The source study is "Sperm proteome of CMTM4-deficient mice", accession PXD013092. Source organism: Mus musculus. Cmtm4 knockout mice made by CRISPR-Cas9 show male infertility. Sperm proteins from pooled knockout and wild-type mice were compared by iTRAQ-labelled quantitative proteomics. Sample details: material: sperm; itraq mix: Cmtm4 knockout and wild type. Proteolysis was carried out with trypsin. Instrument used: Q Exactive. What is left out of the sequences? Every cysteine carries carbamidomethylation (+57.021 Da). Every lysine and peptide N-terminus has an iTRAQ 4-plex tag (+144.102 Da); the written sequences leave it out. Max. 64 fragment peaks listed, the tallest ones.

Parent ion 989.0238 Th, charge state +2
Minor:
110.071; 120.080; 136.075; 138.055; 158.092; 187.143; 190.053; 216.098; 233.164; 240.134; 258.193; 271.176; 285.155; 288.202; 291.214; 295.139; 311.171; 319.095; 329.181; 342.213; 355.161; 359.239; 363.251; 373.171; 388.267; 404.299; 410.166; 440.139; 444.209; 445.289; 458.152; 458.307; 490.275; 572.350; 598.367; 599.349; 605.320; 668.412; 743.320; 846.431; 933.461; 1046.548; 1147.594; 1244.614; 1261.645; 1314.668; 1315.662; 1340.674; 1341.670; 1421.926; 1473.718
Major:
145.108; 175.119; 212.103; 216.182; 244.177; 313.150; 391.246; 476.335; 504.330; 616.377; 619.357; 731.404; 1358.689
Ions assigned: y1+ +R (175.12); y2+ +L (288.20); y3+ +A (359.24); y4+ +V (458.31); y6+ +GT (616.38); y7+ +D (731.40); y8+ +D (846.43); y9+ +S (933.46); y10+ +L (1046.55); y11+ +T (1147.59); y12+ +N (1261.65); y13+ +P (1358.69); y14+ +D (1473.72); b1+ +V (244.18); b2+ +F (391.25); b3+ +L (504.33); b4+ +D (619.36); y1-NH3+ (158.09); y2-NH3+ (271.18); y3-NH3+ (342.21); y6-H2O+ (598.37); y6-NH3+ (599.35); y12-NH3+ (1244.61); y13-H2O+ (1340.67); y13-NH3+ (1341.67); a1+ (216.18); a2+ (363.25); a3+ (476.34); int. PN (212.10); int. NT (216.10); int. PNT-H2O (295.14); int. NTL-H2O (311.17); int. PNT (313.15); int. NTL (329.18); int. DGTV (373.17); imm(F) (120.08); tag ion (145.11)
Candidates:
* VFLDPNTLSDDGTVALR (prob. 0.99)
Monoisotopic mass: 1976.0337 Da
Error: -0.3 ppm
Explained intensity: 84%
Neutral mass: 1976.033 Da
Residues whose order the peaks leave open: G12-T13